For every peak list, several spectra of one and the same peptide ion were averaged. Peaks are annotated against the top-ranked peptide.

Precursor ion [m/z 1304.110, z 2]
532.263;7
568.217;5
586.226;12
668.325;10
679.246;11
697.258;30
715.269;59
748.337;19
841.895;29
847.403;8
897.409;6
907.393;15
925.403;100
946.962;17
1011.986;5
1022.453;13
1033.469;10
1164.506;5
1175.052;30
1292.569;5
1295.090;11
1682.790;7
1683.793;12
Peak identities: y4 532.263, y6 +SE 748.337, y7 +V 847.403, y9 +GE 1033.469, y10 +M 1164.506, y11 +Q 1292.569, y15 1682.790, y15²⁺ 841.895, y17²⁺ +PL 946.962, y21²⁺ 1175.052, b5 586.226, b6 +E 715.269, b8 +PL 925.403, b9 +P 1022.453, b5-H2O 568.217, b6-H2O 697.258, b8-H2O 907.393, a8 897.409, p-H2O²⁺ 1295.090, y15 13C 1683.793
Ranking: {"EEPETEPLPPPVQMGEVSEEDLR": "99%"}
Monoisotopic mass: 2606.2058 Da | Intensity explained: 94% | Cleavages seen: 11 of 22 | Residues the ladder does not order: P3-T5, P7-L8, P10-V12, G15-E16, S18-E19, E20-R23

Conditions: Organism: Zea mays. Fragmentation mode: CID.